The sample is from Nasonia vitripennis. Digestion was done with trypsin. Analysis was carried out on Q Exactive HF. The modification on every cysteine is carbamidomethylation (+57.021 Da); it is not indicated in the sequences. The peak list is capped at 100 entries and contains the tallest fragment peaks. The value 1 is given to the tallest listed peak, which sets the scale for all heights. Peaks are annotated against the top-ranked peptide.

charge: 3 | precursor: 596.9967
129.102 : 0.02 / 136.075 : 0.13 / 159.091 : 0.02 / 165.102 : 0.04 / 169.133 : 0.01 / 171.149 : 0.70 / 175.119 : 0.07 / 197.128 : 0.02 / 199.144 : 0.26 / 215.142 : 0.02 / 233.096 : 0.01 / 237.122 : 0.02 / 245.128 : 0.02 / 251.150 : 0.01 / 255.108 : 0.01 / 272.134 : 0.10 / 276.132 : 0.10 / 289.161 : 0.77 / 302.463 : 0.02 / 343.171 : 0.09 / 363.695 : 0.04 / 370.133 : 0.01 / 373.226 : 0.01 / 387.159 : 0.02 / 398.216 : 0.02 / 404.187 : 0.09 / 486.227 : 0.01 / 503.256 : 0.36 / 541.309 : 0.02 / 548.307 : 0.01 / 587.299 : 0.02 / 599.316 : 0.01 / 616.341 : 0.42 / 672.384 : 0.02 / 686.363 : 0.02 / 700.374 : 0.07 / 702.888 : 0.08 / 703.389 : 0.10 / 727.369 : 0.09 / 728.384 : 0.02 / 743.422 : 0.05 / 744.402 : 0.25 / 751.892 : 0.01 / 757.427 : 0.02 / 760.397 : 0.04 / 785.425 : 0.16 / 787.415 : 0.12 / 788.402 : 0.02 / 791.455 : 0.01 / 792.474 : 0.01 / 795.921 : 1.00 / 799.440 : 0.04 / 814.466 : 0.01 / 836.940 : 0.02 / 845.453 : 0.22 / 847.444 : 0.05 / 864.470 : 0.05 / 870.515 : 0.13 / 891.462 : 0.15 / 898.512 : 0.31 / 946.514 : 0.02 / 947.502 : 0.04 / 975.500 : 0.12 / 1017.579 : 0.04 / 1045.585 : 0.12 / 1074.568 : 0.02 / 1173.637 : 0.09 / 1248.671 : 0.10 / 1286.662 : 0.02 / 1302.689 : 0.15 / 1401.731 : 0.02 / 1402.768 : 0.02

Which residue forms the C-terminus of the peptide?
That is arginine (R).

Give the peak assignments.
175.119: y1 +R, 289.161: y2 +N, 404.187: y3 +D, 503.256: y4 +V, 616.341: y5 +I, 744.402: y6 +Q, 891.462: y7 +F, 1248.671: y10 +PFI, 702.888: y11 2+ +R, 760.397: y12 2+ +D, 795.921: y13 2+ +A, 845.453: y14 2+ +V, 199.144: b2 +VV, 541.309: b5 +ADR, 785.425: b7 +PF, 898.512: b8 +I, 1045.585: b9 +F, 1173.637: b10 +Q, 272.134: y2-NH3, 387.159: y3-NH3, 486.227: y4-NH3, 599.316: y5-NH3, 727.369: y6-NH3, 363.695: y6-H2O 2+, 751.892: y12-NH3 2+, 787.415: y13-NH3 2+, 836.940: y14-NH3 2+, 171.149: a2, 870.515: a8, 1017.579: a9, 245.128: int PF, 276.132: int FQ, 343.171: int ADR, 703.389: y11 2+ M+1

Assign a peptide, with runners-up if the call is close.
VVADRPFIFQIVDNR
Chance of being right: 99%